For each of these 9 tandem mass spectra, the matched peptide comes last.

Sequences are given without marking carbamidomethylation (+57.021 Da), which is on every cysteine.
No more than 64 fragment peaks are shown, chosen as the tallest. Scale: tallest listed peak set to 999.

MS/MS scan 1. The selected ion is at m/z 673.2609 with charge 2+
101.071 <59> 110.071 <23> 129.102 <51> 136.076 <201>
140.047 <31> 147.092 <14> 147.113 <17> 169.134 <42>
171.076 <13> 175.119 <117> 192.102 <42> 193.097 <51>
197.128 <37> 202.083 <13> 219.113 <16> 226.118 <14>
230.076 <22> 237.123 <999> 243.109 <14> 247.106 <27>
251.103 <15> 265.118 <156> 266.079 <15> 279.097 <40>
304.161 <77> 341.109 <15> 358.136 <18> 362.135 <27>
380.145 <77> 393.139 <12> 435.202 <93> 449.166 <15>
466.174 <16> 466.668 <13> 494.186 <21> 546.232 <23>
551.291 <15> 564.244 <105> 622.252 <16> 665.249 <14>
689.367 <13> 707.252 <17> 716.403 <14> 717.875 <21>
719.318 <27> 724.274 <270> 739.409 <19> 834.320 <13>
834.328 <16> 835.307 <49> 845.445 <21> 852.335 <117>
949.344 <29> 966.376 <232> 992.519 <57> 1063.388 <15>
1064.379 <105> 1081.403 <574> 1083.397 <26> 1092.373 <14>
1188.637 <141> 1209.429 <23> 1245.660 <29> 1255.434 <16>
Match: TYDNQCEMER (99%)
Bonds covered: 8 of 9
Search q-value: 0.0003
Peak identities:
- a2, 237.123
- y8, 1081.403
- y5, 724.274
- y7, 966.376
- Y immonium, 136.076
- b2, 265.118
- y6, 852.335
- y1, 175.119
- y8-NH3, 1064.379
- y4, 564.244
- y3, 435.202
- y2, 304.161
- b3, 380.145
- Q immonium, 101.071
- y6-NH3, 835.307
- internal YD, 279.097
- y7-NH3, 949.344
- b3-H2O, 362.135
- b2-H2O, 247.106
- y4-H2O, 546.232
- internal DN, 230.076
- b4, 494.186
- internal DNQ, 358.136
- y5-NH3, 707.252
- b5, 622.252
- internal YD-CO, 251.103
- y8-H2O, 1063.388
- internal NQ, 243.109
- internal DN-CO, 202.083
- y6-H2O, 834.320
- internal YDN, 393.139

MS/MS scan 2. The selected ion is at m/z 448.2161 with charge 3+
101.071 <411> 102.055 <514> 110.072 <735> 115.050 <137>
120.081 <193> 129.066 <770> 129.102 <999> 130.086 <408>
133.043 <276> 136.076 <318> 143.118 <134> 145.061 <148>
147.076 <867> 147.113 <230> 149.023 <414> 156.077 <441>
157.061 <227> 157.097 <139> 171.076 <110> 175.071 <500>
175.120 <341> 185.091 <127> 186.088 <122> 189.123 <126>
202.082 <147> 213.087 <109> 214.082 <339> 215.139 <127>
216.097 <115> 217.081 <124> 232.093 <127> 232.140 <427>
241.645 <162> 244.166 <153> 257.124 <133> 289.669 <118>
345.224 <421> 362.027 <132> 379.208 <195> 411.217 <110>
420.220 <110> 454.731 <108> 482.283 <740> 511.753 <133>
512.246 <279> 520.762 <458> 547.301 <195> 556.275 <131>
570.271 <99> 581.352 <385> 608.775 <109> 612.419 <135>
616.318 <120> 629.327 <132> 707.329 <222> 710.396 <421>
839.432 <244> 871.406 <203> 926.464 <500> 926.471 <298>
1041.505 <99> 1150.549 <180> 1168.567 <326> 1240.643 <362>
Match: SSGANSEEVHIGR (99%)
Bonds covered: 11 of 12
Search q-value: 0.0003
Peak identities:
- a2, 147.076
- internal GA, 129.066
- y4, 482.283
- H immonium, 110.072
- E immonium, 102.055
- b2, 175.071
- y9^2, 520.762
- y2, 232.140
- y3, 345.224
- y6, 710.396
- internal GA-CO, 101.071
- y5, 581.352
- y1, 175.120
- b3-H2O, 214.082
- y11, 1168.567
- y8, 926.471
- y9-NH3^2, 512.246
- y7, 839.432
- b2-H2O, 157.061
- y11-H2O, 1150.549
- y4^2, 241.645
- internal SG, 145.061
- internal NS, 202.082
- y9-H2O^2, 511.753
- y10^2, 556.275
- b3, 232.093
- internal SE, 217.081
- internal AN, 186.088
- internal SGA, 216.097
- y7^2, 420.220
- y7-H2O^2, 411.217
- y8-H2O^2, 454.731

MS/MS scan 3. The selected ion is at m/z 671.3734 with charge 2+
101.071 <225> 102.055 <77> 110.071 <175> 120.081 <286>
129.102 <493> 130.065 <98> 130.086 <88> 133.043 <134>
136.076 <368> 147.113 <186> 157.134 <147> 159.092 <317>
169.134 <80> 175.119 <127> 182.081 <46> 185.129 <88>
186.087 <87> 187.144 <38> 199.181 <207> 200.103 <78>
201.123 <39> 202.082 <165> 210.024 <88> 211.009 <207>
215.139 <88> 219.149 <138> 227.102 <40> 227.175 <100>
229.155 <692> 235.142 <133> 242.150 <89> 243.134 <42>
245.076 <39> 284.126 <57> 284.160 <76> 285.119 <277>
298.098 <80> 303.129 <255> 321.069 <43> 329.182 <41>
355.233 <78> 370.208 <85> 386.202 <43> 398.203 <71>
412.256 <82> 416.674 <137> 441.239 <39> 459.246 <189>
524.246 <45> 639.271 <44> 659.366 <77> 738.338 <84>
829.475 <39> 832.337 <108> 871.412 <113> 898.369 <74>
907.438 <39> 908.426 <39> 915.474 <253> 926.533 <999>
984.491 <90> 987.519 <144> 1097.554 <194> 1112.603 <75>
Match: LLQAQEAAIEQK (90%)
Bonds covered: 4 of 11
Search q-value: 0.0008
Peak identities:
- y1-H2O, 129.102
- Q immonium, 101.071
- a2, 199.181
- y10-H2O, 1097.554
- y1, 147.113
- y9, 987.519
- b2, 227.175
- y1-NH3, 130.086
- b3, 355.233
- E immonium, 102.055
- y6, 659.366
- y3-H2O, 386.202

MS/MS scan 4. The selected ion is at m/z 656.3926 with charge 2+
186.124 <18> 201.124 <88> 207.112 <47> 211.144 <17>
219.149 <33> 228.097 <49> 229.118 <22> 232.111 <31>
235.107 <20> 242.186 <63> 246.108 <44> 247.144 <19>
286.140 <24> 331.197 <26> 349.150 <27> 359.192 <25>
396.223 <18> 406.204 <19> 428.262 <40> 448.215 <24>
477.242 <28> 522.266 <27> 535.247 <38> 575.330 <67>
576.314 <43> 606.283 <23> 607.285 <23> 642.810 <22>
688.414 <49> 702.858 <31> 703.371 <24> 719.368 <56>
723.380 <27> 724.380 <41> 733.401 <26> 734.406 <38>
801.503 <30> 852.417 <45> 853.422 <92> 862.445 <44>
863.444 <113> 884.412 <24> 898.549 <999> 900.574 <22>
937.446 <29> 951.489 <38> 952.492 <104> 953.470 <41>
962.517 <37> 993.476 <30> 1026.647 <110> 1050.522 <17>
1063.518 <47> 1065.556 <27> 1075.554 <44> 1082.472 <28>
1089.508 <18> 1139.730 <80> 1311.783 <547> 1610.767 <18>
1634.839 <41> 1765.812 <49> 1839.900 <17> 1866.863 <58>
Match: GDIKPLIFPVGR (99%)
Bonds covered: 7 of 11
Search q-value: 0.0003
Peak identities:
- y8, 898.549
- precursor, 1311.783
- y9, 1026.647
- y10, 1139.730
- y5, 575.330
- y6, 688.414
- y4, 428.262
- y7, 801.503
- b3, 286.140
- b4-H2O, 396.223

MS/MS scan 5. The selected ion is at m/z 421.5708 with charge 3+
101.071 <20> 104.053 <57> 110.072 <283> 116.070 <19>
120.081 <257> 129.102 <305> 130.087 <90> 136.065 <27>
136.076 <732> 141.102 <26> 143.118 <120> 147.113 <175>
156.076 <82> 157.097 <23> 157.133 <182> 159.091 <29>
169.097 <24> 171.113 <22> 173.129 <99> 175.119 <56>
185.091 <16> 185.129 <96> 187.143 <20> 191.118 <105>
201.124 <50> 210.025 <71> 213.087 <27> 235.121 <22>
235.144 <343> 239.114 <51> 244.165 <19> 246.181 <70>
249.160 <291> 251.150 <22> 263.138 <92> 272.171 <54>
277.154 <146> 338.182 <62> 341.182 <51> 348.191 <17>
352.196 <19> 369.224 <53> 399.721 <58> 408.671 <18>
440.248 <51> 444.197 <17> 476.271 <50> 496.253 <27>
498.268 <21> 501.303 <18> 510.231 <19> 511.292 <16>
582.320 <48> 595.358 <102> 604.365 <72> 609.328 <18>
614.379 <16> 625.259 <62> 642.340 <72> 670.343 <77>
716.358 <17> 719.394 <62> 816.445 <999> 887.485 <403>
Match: VYIAPDKVTEK (99%)
Bonds covered: 8 of 10
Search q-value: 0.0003
Peak identities:
- y7, 816.445
- Y immonium, 136.076
- y8, 887.485
- a2, 235.144
- y1-H2O, 129.102
- internal YI-CO, 249.160
- internal IA-CO, 157.133
- y1, 147.113
- internal YI, 277.154
- internal VT-CO, 173.129
- internal IA, 185.129
- b2, 263.138
- y1-NH3, 130.087
- internal PDKVTE, 670.343
- y5, 604.365
- y6, 719.394
- y7-H2O^2, 399.721
- internal PDKV, 440.248
- internal PDK, 341.182
- internal VT, 201.124
- y4, 476.271
- y10^2, 582.320
- internal PD, 213.087
- internal AP-CO, 141.102
- internal AP, 169.097
- internal YIA, 348.191
- internal PD-CO, 185.091

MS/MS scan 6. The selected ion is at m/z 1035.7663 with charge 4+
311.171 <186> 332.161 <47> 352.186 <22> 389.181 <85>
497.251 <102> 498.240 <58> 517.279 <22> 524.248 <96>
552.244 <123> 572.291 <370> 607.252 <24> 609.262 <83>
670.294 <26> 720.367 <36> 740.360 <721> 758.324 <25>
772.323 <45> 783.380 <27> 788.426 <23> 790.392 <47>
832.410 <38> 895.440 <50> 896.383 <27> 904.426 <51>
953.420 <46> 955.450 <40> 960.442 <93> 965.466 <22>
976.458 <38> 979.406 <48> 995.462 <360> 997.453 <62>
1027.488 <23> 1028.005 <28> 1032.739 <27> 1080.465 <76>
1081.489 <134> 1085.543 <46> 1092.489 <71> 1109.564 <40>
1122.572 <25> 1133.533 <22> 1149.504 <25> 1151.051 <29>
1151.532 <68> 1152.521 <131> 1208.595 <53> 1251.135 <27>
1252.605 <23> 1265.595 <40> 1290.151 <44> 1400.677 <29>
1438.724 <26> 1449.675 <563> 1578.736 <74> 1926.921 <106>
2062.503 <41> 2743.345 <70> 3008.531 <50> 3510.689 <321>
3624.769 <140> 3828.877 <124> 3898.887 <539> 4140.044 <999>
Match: LQAGFLGEAHELMLESLNLFHQVYGPLHPDIATCYR (90%)
Bonds covered: 12 of 35
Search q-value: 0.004
Peak identities:
- precursor, 4140.044
- y34, 3898.887
- y8, 995.462
- y30, 3510.689
- b33-H2O, 3624.769
- y16, 1926.921
- y23, 2743.345
- y8^2, 498.240
- y31^3, 1208.595
- y15^2, 895.440
- b27, 3008.531
- y18-NH3^2, 1085.543
- y16-NH3^2, 955.450
- y19^2, 1151.051
- y21^2, 1251.135
- y6, 783.380
- y5, 670.294
- b5, 517.279

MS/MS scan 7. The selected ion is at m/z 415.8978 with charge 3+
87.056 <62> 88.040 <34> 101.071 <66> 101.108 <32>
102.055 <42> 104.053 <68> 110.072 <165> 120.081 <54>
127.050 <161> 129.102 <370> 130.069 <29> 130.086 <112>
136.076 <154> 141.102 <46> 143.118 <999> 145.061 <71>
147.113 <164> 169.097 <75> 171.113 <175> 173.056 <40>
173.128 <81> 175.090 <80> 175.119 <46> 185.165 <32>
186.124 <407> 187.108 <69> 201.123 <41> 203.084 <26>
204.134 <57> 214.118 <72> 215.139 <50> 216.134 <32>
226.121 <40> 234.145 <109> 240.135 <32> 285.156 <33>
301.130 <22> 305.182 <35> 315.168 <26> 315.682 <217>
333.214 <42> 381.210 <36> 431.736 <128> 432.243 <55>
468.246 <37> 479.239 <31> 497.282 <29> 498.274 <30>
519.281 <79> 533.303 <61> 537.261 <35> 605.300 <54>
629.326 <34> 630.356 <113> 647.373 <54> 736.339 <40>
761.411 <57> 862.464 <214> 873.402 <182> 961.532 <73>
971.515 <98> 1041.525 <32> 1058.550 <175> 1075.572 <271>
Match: GINVTNKGEVSK (99%)
Bonds covered: 9 of 11
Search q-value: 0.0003
Peak identities:
- a2, 143.118
- internal KG, 186.124
- y1-H2O, 129.102
- y10, 1075.572
- y8, 862.464
- b2, 171.113
- y10-NH3, 1058.550
- y1, 147.113
- y8^2, 431.736
- y1-NH3, 130.086
- y2, 234.145
- internal VT-CO, 173.128
- y5, 519.281
- internal VS-H2O, 169.097
- y9, 961.532
- internal NV, 214.118
- internal VS, 187.108
- N immonium, 87.056
- y7, 761.411
- y6, 647.373
- y3, 333.214
- E immonium, 102.055
- internal VT, 201.123
- b5-NH3, 468.246
- y7^2, 381.210
- b3, 285.156
- K immonium, 101.108
- y2-H2O, 216.134
- internal NVT, 315.168

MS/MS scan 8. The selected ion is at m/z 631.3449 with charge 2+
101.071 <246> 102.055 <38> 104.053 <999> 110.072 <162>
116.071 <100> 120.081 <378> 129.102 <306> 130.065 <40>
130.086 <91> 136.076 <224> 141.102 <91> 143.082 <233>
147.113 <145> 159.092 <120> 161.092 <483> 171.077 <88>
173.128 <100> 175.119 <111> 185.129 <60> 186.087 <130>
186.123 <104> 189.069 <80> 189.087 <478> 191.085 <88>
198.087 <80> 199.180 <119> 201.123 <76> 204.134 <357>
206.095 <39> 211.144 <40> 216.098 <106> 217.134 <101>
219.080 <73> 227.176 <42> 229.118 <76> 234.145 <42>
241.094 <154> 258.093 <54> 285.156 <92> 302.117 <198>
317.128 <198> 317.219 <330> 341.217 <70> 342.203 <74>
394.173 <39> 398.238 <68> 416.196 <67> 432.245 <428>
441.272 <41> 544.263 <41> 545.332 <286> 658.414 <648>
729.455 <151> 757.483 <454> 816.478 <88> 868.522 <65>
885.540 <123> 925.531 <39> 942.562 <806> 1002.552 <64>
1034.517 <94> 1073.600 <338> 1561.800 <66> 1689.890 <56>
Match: TSMGQVLIDLGK (99%)
Bonds covered: 10 of 11
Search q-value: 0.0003
Peak identities:
- M immonium, 104.053
- y9, 942.562
- y6, 658.414
- a2, 161.092
- b2, 189.087
- y7, 757.483
- y4, 432.245
- y2, 204.134
- y10, 1073.600
- y3, 317.219
- y1-H2O, 129.102
- y5, 545.332
- Q immonium, 101.071
- b3-H2O, 302.117
- internal MGQ, 317.128
- y1, 147.113
- internal GQ, 186.087
- y8, 885.540
- internal LI-CO, 199.180
- y2-H2O, 186.123
- internal GQV, 285.156
- y1-NH3, 130.086
- internal SM-CO, 191.085
- b2-H2O, 171.077
- internal MG, 189.069
- internal ID-CO, 201.123
- internal ID, 229.118
- internal LID, 342.203
- internal SM, 219.080
- internal QVL, 341.217
- internal GQVL, 398.238
- internal MGQV, 416.196
- internal LI, 227.176
- internal VLID, 441.272
- y9-NH3, 925.531

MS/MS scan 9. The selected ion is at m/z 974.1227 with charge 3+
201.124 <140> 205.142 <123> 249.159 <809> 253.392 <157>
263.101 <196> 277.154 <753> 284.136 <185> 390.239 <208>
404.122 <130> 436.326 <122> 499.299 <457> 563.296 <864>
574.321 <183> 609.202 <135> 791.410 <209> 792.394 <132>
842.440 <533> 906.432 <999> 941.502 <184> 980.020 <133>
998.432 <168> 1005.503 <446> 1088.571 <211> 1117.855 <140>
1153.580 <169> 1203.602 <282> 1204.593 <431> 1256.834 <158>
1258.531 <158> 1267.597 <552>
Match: YIITTCMDPWATSIDFVDDLGAIM[Oxidation]R (90%)
Bonds covered: 8 of 24
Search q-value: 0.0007
Peak identities:
- y8, 906.432
- y5, 563.296
- a2, 249.159
- b2, 277.154
- y11, 1267.597
- y8-CH4SO, 842.440
- y5-CH4SO, 499.299
- y9, 1005.503
- y11-CH4SO, 1203.602
- y10-CH4SO, 1088.571
- y7, 791.410
- b3, 390.239
- internal DF, 263.101
- y9-CH4SO, 941.502
- b5-H2O, 574.321
- b8, 998.432
- internal SI, 201.124

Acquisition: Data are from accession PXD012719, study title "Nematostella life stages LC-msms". Sample organism: Nematostella vectensis. Enzymatic digestion was performed using trypsin. Spectra were acquired on Q Exactive. The software merged each recognised isotope cluster into one peak at charge 1.